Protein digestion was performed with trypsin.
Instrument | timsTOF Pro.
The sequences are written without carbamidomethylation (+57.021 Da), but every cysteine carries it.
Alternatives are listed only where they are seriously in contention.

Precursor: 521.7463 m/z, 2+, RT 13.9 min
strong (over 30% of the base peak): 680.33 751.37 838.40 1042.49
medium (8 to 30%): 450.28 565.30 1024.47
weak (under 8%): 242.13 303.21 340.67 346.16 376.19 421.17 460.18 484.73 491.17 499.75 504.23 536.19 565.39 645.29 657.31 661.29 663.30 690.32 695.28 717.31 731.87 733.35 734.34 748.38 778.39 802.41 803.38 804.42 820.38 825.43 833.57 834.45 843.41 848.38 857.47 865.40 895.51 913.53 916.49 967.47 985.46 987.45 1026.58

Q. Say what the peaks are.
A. 303.21 is y_2 +KR, 450.28 is y_3 +F, 565.30 is y_4 +D, 680.33 is y_5 +D, 340.67 is y_5²⁺, 751.37 is y_6 +A, 376.19 is y_6²⁺, 838.40 is y_7 +S, 985.46 is y_8 +F, 663.30 is y_5-NH3, 733.35 is y_6-H2O, 734.34 is y_6-NH3, 820.38 is y_7-H2O, 967.47 is y_8-H2O, 484.73 is y_8-NH3²⁺, 460.18 is b_5-H2O, 1042.49 is precursor, 421.17 is internal FSAD

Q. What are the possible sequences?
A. GFSADDFKR, probability 99%

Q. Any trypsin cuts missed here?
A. Uncut after K8; total 1.

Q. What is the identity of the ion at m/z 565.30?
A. The ion y_4 gives the peak at m/z 565.30; it corresponds to the last 4 residues (DFKR), charge 1+.